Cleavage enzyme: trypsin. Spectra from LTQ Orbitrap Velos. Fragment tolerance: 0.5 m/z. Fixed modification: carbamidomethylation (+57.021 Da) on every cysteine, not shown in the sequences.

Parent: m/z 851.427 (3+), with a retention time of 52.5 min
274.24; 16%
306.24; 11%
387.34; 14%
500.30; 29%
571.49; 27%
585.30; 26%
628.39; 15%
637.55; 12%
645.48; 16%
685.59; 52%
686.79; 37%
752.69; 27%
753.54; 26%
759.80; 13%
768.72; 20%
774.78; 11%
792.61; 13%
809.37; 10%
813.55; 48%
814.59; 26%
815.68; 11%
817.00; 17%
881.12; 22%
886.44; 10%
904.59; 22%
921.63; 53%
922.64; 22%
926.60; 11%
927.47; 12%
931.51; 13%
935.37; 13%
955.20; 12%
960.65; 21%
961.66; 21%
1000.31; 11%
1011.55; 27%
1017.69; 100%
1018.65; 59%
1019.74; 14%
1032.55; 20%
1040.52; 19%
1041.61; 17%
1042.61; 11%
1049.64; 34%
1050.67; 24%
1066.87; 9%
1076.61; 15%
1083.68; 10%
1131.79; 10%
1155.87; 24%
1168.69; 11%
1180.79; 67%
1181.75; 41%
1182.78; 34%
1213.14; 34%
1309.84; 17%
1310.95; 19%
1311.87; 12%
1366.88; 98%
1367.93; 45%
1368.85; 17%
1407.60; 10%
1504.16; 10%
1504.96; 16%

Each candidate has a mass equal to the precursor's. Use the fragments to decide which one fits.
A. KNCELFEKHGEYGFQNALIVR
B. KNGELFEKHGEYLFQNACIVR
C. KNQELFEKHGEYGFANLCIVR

A, i.e. KNCELFEKHGEYGFQNALIVR.

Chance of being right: 99%
Annotation: 274.24: y2+ | 387.34: y3+ | 571.49: y5+ | 685.59: y6+ | 813.55: y7+ | 960.65: y8+ | 1017.69: y9+ | 1180.79: y10+ | 1309.84: y11+ | 1366.88: y12+ | 752.69: y13++ | 881.12: y15++ | 1155.87: y19++ | 645.48: b5+ | 792.61: b6+ | 921.63: b7+ | 1049.64: b8+ | 768.72: b12++ | 1083.68: b18++ | 628.39: b5-NH3+ | 904.59: b7-NH3+ | 1032.55: b8-NH3+ | 1168.69: b9-H2O+ | 814.59: y7+ M+1 | 922.64: b7+ M+1 | 1018.65: y9+ M+1 | 1050.67: b8+ M+1 | 1181.75: y10+ M+1 | 1367.93: y12+ M+1